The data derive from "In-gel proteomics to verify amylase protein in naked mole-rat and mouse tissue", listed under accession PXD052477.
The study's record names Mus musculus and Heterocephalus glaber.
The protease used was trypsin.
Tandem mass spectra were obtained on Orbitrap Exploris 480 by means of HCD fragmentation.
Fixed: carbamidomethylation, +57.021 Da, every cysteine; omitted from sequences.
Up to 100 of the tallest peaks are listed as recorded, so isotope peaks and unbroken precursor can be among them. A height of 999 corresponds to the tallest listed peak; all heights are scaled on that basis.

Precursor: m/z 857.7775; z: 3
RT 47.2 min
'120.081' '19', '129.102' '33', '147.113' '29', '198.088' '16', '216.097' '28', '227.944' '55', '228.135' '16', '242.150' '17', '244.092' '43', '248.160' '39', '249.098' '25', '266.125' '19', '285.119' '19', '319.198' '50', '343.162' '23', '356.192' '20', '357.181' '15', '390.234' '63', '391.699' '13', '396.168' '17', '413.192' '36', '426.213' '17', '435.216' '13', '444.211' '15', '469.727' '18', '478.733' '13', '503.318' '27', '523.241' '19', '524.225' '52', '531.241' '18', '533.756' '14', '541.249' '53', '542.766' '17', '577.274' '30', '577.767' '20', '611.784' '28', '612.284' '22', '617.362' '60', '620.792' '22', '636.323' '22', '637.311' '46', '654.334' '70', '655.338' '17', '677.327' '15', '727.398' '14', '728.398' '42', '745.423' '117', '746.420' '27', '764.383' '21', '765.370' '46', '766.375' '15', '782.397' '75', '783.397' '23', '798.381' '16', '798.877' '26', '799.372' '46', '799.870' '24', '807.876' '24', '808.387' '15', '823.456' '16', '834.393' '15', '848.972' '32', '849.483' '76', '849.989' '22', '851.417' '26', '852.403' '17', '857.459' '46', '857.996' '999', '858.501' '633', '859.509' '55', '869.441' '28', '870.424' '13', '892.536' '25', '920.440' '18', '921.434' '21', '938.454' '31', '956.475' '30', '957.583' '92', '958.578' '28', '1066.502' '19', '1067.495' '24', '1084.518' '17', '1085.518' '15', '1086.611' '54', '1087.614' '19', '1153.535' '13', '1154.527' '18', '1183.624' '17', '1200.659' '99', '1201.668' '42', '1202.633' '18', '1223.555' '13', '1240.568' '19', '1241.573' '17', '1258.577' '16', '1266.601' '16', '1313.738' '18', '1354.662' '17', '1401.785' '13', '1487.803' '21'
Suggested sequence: QHFQIQSSQSSLNEVIQNLAATK (99%)
PTMs: none
Theoretical neutral mass: 2570.3089 Da
Precursor mass error: +0.7 ppm
Explained intensity: 48%
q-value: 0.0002
Protein's organism: Heterocephalus glaber
Neutral mass: 2570.311 Da
Stretches of unproven order: Q1-H2, V15-I16
Labelled peaks:
120.081: imm. F
129.102: y1-H2O
147.113: y1
198.088: int(QS-H2O)
216.097: int(QS)
228.135: int(LN)
242.150: int(QI)
244.092: int(NE)
248.160: y2
249.098: b2-NH3
266.125: b2
319.198: y3
343.162: int(NEV)
356.192: int(IQN)
390.234: y4
391.699: b6++
396.168: b3-NH3
413.192: b3
426.213: b7-H2O++
435.216: b7++
444.211: int(SLNE)
469.727: b8-H2O++
478.733: b8++
503.318: y5
523.241: b4-H2O
524.225: b4-NH3
533.756: b9-H2O++
541.249: b4
542.766: b9++
577.274: b10-H2O++
577.767: b10-NH3++
617.362: y6
620.792: b11-H2O++
636.323: b5-H2O
637.311: b5-NH3
654.334: b5
655.338: b5 isotope
677.327: b12-H2O++
727.398: y7-H2O
728.398: y7-NH3
745.423: y7
746.420: y7 isotope
764.383: b6-H2O
765.370: b6-NH3
766.375: b6-NH3 isotope
782.397: b6
783.397: b6 isotope
798.877: b14-H2O++
799.372: b14-NH3++
799.870: b14-NH3++ isotope
807.876: b14++
851.417: b7-H2O
852.403: b7-NH3
938.454: b8-H2O
957.583: y9
1066.502: b9-H2O
1067.495: b9-NH3
1084.518: b9
1085.518: b9 isotope
1086.611: y10
1087.614: y10 isotope
1153.535: b10-H2O
1154.527: b10-NH3
1183.624: y11-NH3
1200.659: y11
1201.668: y11 isotope
1240.568: b11-H2O
1241.573: b11-H2O isotope
1258.577: b11
1313.738: y12
1487.803: y14